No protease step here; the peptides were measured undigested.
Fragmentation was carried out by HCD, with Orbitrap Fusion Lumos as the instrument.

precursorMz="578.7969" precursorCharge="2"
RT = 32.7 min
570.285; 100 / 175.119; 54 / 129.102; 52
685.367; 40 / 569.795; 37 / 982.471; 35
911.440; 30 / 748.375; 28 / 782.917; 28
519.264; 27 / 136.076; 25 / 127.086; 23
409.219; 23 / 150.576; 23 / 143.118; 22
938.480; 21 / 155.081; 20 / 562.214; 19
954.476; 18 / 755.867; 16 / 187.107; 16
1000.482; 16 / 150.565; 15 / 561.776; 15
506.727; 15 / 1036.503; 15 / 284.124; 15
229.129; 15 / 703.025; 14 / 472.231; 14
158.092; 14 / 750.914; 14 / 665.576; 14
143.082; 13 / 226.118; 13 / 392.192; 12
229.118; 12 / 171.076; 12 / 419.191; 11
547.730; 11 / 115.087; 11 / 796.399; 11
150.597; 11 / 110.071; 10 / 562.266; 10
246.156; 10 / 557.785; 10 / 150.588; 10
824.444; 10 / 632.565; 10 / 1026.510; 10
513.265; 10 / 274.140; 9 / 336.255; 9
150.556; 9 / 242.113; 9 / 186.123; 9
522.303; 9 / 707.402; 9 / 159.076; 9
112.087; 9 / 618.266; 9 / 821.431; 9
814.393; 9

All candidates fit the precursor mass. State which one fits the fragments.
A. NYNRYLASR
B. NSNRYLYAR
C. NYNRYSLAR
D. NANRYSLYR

B; NSNRYLYAR. b and y ion matches: 2 for A, 9 for B, 4 for C and 2 for D.

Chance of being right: 0.99
Ion assignments: [(112.09, "R-NH3 immonium"), (136.08, "Y immonium"), (158.09, "y1-NH3"), (175.12, "y1"), (229.13, "y2-NH3"), (246.16, "y2"), (392.19, "y3-NH3"), (409.22, "y3"), (472.23, "b4"), (513.27, "y8-NH3 2+"), (522.30, "y4"), (569.80, "precursor-H2O 2+"), (570.29, "precursor-NH3 2+"), (618.27, "b5-NH3"), (685.37, "y5"), (748.38, "b6"), (824.44, "y6-NH3"), (911.44, "b7"), (938.48, "y7-NH3"), (954.48, "a8"), (982.47, "b8")]